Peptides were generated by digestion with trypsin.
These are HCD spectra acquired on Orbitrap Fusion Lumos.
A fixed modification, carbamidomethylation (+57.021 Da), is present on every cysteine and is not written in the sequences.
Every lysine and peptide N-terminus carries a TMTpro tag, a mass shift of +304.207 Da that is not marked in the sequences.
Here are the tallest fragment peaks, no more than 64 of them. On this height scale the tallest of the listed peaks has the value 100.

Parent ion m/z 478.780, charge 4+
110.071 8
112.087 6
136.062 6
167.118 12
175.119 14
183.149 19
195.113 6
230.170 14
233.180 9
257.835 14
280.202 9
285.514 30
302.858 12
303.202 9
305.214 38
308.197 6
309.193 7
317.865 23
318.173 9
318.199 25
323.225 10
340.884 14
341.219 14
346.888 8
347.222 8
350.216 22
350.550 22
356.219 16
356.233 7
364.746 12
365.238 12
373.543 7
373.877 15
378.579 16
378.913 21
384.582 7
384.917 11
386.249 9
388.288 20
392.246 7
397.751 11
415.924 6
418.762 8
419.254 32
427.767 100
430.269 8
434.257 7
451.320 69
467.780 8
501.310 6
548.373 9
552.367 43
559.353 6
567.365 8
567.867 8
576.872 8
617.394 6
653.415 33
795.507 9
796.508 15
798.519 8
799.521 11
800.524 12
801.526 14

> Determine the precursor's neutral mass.
1911.091 Da. Working: subtract the proton mass 1.00728 from the m/z, then multiply by 4.

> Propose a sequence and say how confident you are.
{"RGPRT(ph)PPITTK": "confident"}

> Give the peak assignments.
m/z 112.087: R-NH3 immonium
m/z 257.835: b(4)³⁺
m/z 305.214: tag ion
m/z 308.197: b(3)²⁺
m/z 318.173: b(5)³⁺
m/z 386.249: b(4)²⁺
m/z 427.767: b(5)-H3PO4²⁺
m/z 451.320: y(1)
m/z 501.310: b(2)-NH3
m/z 552.367: y(2)
m/z 653.415: y(3)

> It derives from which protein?
Zinc finger CCCH domain-containing protein 13 (ZC3H13, Q5T200), residues 1029 to 1039.

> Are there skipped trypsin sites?
2 altogether: after R1 and R4.

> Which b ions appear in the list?
b3, b4 and b5.